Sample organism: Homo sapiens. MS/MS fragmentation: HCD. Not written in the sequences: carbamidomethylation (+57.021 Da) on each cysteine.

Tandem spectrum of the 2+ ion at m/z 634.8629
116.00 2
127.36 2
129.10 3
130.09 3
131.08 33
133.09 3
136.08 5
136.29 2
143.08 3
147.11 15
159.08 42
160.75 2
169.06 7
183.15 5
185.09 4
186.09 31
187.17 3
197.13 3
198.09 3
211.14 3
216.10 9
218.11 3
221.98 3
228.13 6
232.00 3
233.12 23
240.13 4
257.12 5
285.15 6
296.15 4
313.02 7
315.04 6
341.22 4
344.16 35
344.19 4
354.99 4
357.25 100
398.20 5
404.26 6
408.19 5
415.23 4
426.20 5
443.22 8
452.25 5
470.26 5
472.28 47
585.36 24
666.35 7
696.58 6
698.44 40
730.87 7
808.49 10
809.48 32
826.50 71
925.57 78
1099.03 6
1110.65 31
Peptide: SAGQVQLIDPIK - high, 99%
Formula: C56H97N15O18 | Calculated mass: 1267.7136 Da | Explained intensity: 83% | Bonds covered: 9 of 11 | Measured neutral mass: 1267.711 Da | Stretches of unproven order: S1-A2, P10-I11
Peak labels: 129.10 [y_1-H2O+], 130.09 [y_1-NH3+], 131.08 [a_2+], 147.11 [y_1+], 159.08 [b_2+], 183.15 [int(PI-CO)], 186.09 [int(GQ)], 198.09 [b_3-H2O+], 211.14 [int(PI)], 216.10 [b_3+], 228.13 [int(QV)], 257.12 [int(AGQ)], 285.15 [int(GQV)], 341.22 [int(VQL)], 344.16 [b_4+], 357.25 [y_3+], 415.23 [a_5+], 426.20 [b_5-NH3+], 443.22 [b_5+], 470.26 [int(QLID)], 472.28 [y_4+], 585.36 [y_5+], 666.35 [b_7-H2O+], 698.44 [y_6+], 808.49 [y_7-H2O+], 809.48 [y_7-NH3+], 826.50 [y_7+], 925.57 [y_8+], 1110.65 [y_10+]